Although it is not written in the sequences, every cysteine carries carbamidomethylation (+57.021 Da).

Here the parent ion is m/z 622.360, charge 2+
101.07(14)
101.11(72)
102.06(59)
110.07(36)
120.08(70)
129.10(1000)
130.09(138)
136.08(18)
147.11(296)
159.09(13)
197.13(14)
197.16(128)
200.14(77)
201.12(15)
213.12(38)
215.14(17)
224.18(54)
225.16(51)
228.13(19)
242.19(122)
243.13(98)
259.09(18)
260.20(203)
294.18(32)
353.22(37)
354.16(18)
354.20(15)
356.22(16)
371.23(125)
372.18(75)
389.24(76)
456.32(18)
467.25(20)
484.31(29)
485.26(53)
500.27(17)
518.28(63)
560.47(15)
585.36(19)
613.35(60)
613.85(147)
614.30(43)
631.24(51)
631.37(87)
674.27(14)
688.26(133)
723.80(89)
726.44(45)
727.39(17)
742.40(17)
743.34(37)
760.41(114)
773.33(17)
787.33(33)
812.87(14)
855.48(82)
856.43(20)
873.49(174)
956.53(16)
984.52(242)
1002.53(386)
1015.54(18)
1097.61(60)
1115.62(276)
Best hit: KLELELEELK, probability 99%
Mods: none; Calculated mass: 1242.7071 Da; Bonds covered: 9 of 9; Organism: Mus musculus; Order taken from the database: none
Peak identities: 129.10 [y(1)-H2O]; 1002.53 [y(8)]; 147.11 [y(1)]; 1115.62 [y(9)]; 984.52 [b(8)]; 260.20 [y(2)]; 873.49 [y(7)]; 613.85 [precursor-NH3++]; 130.09 [y(1)-NH3]; 371.23 [b(3)]; 242.19 [b(2)]; 760.41 [y(6)]; 243.13 [LE internal]; 631.37 [y(5)]; 855.48 [b(7)]; 389.24 [y(3)]; 372.18 [ELE internal]; 101.11 [a(1)]; 518.28 [y(4)]; 613.35 [b(5)]; 1097.61 [b(9)]; 102.06 [imm(E)]; 224.18 [b(2)-H2O]; 485.26 [LELE internal]; 225.16 [b(2)-NH3]; 726.44 [b(6)]; 353.22 [b(3)-H2O]; 484.31 [b(4)]; 585.36 [a(5)]; 354.16 [ELE-H2O internal]; 456.32 [a(4)]; 259.09 [EE internal]; 742.40 [y(6)-H2O]; 500.27 [y(4)-H2O]; 215.14 [LE-CO internal]; 356.22 [LEL internal]; 956.53 [a(8)]; 354.20 [b(3)-NH3]

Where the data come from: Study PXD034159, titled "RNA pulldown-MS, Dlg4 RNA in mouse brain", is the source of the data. Material from Mus musculus was analysed. Sample conditions: material: brain lysate; extract: RNA pulldown eluate (biotin elution). The peptides result from digestion with trypsin. Spectra were acquired on Q Exactive HF.